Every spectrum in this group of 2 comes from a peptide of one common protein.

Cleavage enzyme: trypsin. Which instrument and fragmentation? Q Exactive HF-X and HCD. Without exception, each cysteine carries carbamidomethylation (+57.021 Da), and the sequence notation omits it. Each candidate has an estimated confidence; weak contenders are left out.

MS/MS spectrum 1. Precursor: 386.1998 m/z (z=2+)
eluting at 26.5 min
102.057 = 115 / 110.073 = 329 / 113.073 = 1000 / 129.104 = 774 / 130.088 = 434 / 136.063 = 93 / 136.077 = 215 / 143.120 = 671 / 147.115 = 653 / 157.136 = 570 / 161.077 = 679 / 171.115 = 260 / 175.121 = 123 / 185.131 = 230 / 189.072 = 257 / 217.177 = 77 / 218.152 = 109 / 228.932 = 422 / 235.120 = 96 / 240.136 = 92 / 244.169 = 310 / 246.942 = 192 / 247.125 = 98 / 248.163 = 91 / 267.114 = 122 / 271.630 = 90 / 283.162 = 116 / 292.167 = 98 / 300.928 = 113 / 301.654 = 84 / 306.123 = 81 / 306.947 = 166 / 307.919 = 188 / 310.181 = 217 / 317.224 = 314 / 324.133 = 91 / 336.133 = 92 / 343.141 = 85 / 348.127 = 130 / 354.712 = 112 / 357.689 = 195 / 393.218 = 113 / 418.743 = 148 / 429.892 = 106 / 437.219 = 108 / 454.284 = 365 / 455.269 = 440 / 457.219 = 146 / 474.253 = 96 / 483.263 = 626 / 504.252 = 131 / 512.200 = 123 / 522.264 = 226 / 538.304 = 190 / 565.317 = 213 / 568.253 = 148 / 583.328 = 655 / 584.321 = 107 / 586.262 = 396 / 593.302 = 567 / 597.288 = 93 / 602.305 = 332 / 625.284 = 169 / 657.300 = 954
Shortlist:
  GMEHGLK - confident
Annotation: y1-H2O (129.104) | a2 (161.077) | y5 (583.328) | y1 (147.115) | y1-NH3 (130.088) | y4 (454.284) | immonium H (110.073) | y3 (317.224) | b2 (189.072) | y5-H2O (565.317) | y6++ (357.689) | b6 (625.284) | b5 (512.200) | y5-H2O++ (283.162) | immonium E (102.057) | int EHGL (437.219) | y5++ (292.167) | a6 (597.288) | int EHG (324.133) | int EHG-H2O (306.123)

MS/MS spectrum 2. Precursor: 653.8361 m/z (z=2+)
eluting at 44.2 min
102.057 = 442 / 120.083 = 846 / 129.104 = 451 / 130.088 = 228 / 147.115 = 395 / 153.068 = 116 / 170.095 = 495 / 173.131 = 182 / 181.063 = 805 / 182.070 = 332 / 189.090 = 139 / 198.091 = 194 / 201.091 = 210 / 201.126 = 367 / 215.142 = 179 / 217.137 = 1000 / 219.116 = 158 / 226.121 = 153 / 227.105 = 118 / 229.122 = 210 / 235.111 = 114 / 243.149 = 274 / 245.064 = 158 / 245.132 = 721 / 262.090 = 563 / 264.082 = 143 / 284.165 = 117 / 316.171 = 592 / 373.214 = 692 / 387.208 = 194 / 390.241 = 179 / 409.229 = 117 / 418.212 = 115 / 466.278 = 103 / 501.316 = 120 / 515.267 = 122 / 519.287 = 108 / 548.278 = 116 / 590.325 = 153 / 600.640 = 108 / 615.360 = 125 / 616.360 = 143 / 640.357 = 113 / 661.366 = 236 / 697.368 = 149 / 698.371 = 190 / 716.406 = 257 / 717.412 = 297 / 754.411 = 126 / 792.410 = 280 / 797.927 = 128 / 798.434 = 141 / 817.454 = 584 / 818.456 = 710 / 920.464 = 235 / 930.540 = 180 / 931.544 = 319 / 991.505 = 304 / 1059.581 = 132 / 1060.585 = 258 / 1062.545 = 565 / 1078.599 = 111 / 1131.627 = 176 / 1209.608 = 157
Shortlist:
  PFAAQMAAETAAK - confident
Annotation: a2 (217.137) | immonium F (120.083) | b2 (245.132) | y4-NH3 (373.214) | b3 (316.171) | y11 (1062.545) | y1-H2O (129.104) | immonium E (102.057) | y1 (147.115) | y2-NH3 (201.126) | y10 (991.505) | y8 (792.410) | y7 (661.366) | y9 (920.464) | y1-NH3 (130.088) | b4 (387.208) | y4 (390.241) | y12 (1209.608) | y6 (590.325) | b5 (515.267) | int FAAQ (418.212) | y5 (519.287)

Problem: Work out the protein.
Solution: Small ribosomal subunit protein uS11 (rpsK, A0A1D2KGU2, Brochothrix thermosphacta).

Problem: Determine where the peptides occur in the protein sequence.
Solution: PFAAQMAAETAAK (60-72), GMEHGLK (74-80).

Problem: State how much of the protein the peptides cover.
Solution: The peptides cover 20 of the 129 residues, i.e. 16%.